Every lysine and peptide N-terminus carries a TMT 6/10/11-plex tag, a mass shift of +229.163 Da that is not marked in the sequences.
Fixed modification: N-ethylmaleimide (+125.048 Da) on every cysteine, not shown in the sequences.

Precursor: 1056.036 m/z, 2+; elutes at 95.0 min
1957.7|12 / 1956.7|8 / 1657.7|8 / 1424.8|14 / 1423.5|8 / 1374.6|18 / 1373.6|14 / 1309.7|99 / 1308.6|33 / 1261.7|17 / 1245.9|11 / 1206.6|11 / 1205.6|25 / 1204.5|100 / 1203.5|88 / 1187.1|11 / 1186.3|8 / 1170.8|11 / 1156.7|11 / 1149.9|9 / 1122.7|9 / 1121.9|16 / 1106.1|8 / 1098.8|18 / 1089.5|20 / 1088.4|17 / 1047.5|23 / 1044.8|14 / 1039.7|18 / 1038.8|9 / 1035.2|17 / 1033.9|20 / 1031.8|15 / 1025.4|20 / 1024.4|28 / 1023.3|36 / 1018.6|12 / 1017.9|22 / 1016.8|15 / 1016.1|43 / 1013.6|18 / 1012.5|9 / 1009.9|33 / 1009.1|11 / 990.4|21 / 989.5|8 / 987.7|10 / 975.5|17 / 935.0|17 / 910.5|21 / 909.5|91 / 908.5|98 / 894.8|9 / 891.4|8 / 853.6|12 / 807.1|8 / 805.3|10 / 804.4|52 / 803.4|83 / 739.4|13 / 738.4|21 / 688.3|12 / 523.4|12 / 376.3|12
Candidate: TCEDWVDGISQFK (99%)
PTMs: only the fixed ones
Calculated mass: 2110.0447 Da
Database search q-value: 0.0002
Protein match: Serine hydrolase BPHL (Bphl, Q8R164)
Taxon: Mus musculus
Observed mass: 2110.057 Da
Marked peaks:
1957.7|12 none / 1956.7|8 none / 1657.7|8 none / 1424.8|14 none / 1423.5|8 none / 1374.6|18 none / 1373.6|14 b9 / 1309.7|99 none / 1308.6|33 y9 / 1261.7|17 none / 1245.9|11 none / 1206.6|11 none / 1205.6|25 none / 1204.5|100 none / 1203.5|88 b7 / 1187.1|11 none / 1186.3|8 none / 1170.8|11 none / 1156.7|11 none / 1149.9|9 none / 1122.7|9 y8 / 1121.9|16 none / 1106.1|8 none / 1098.8|18 none / 1089.5|20 none / 1088.4|17 b6 / 1047.5|23 none / 1044.8|14 none / 1039.7|18 none / 1038.8|9 none / 1035.2|17 none / 1033.9|20 none / 1031.8|15 none / 1025.4|20 none / 1024.4|28 none / 1023.3|36 none / 1018.6|12 none / 1017.9|22 none / 1016.8|15 none / 1016.1|43 none / 1013.6|18 none / 1012.5|9 none / 1009.9|33 none / 1009.1|11 none / 990.4|21 none / 989.5|8 b5 / 987.7|10 none / 975.5|17 none / 935.0|17 none / 910.5|21 none / 909.5|91 none / 908.5|98 y6 / 894.8|9 none / 891.4|8 none / 853.6|12 none / 807.1|8 none / 805.3|10 none / 804.4|52 b4 isotope / 803.4|83 b4 / 739.4|13 none / 738.4|21 y4 / 688.3|12 b3 / 523.4|12 y2 / 376.3|12 y1

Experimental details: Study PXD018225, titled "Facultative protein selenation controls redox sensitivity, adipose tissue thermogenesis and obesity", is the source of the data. Origin (species): Mus musculus. Digested with trypsin. The mass spectrometer used was LTQ Orbitrap Velos, with CID as the fragmentation method. MS2 resolution: low (0.5 m/z tolerance).